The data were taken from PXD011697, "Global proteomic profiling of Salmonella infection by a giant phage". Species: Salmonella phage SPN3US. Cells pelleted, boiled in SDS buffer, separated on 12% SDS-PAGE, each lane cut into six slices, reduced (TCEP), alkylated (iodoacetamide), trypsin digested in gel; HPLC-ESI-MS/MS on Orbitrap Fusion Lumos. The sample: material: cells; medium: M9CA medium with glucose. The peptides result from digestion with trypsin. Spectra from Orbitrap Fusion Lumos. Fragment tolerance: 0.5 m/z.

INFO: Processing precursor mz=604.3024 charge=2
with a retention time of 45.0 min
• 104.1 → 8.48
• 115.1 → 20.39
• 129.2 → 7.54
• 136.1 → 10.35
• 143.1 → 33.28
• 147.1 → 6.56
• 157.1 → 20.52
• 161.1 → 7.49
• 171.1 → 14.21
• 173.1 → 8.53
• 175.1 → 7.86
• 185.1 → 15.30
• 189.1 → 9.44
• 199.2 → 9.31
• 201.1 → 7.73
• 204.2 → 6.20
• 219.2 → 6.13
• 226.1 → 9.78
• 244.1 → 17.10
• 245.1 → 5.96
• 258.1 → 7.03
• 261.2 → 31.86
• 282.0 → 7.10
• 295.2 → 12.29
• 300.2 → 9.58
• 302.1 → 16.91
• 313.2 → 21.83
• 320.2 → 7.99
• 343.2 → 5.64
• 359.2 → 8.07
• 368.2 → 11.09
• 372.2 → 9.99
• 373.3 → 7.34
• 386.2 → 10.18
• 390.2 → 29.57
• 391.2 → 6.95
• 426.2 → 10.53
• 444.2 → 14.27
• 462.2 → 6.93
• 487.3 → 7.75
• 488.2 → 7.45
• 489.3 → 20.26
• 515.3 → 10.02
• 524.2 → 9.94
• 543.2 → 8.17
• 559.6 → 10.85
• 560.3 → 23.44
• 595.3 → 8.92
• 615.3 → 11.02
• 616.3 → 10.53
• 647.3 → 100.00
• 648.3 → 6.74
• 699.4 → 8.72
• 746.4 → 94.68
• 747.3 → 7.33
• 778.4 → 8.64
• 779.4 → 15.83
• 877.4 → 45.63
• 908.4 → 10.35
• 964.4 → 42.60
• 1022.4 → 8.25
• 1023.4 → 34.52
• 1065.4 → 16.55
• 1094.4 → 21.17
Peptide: AATSMVSAVEGGK, 99%
Modifications: none; Chemical formula: C49H86N14O19S; Theoretical neutral mass: 1206.5914 Da; Error: -1.0 ppm; Intensity explained: 60%; Bonds covered: 11 of 12; Protein's organism: Salmonella phage; Precursor neutral mass: 1206.590 Da; Order taken from the database: none
Matched peaks: 104.1 is imm M | 115.1 is a2 | 129.2 is y1-18 | 143.1 is b2 | 147.1 is y1 | 204.2 is y2 | 226.1 is b3-18 | 244.1 is b3 | 261.2 is y3 | 313.2 is b4-18 | 372.2 is y4-18 | 390.2 is y4 | 391.2 is y4 isotope | 444.2 is b5-18 | 462.2 is b5 | 489.3 is y5 | 543.2 is b6-18 or y6-17 | 560.3 is y6 | 595.3 is precursor-18^2 | 647.3 is y7 | 648.3 is b7 | 746.4 is y8 | 747.3 is y8 isotope | 877.4 is y9 | 964.4 is y10 | 1065.4 is y11